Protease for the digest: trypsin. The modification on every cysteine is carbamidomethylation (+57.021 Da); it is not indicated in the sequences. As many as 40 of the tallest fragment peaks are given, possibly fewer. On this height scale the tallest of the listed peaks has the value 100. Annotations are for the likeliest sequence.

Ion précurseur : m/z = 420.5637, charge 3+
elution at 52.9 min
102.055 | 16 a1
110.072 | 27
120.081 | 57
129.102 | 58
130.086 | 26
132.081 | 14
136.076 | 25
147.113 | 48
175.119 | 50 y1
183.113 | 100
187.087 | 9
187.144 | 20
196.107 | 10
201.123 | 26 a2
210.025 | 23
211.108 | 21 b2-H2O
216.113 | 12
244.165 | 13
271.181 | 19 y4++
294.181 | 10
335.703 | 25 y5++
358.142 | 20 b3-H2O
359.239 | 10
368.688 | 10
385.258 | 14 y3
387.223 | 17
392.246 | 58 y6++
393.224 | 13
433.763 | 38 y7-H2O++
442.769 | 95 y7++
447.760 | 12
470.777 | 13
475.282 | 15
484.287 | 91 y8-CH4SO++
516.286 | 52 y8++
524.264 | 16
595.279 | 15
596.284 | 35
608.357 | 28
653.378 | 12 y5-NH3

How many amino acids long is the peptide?
It has 10 residues.

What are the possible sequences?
{"EVM[Oxidation]TLERPLR": "firm, 99%"}